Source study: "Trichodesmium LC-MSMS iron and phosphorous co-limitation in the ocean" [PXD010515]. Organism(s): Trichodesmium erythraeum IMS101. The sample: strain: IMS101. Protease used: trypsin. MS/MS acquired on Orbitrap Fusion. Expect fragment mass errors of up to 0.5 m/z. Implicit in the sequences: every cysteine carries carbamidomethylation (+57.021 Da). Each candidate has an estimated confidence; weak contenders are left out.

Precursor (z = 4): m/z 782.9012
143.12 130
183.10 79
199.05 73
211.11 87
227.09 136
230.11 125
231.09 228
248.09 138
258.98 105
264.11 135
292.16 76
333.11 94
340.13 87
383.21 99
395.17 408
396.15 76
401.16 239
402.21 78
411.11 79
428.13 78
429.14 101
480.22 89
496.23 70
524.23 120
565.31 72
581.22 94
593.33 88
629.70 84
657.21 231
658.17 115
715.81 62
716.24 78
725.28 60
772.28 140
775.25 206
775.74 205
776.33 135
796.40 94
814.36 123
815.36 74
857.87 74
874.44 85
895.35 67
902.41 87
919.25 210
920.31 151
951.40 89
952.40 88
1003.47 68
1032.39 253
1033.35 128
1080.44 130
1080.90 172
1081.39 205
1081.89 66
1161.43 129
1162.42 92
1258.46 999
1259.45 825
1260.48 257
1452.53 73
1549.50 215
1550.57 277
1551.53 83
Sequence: QFGILTTAHPLLSSLPGHPEIFDFDYGR
Match probability: 99%
Mods: none | Elemental formula: C146H214N36O41 | Calculated monoisotopic mass: 3127.5767 Da | Mass error: -0.3 ppm | Share of listed intensity explained: 56% | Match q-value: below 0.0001 | Organism: Trichodesmium erythraeum | Measured neutral mass: 3127.576 Da | Order taken from the database: Q1-G3, L5-H9, P10-L15, G17-H18, F24-D25, Y26-R28
Peak assignments: y3 = 395.17, y5 = 657.21, y6 = 772.28, y7 = 919.25, y8 = 1032.39, y9 = 1161.43, y10 = 1258.46, y10++ = 629.70, y12 = 1452.53, y13 = 1549.50, y13++ = 775.25, y19++ = 1080.90, y24+++ = 895.35, b3 = 333.11, b2-NH3 = 258.98, b4-H2O = 428.13, b4-NH3 = 429.14, b8-H2O = 814.36, b9-H2O = 951.40, a2 = 248.09, y9++ or b11-H2O++ = 581.22, y3 iso1 = 396.15, y5 iso1 = 658.17, y7 iso1 = 920.31, y8 iso1 = 1033.35, y9 iso1 = 1162.42, y10 iso1 = 1259.45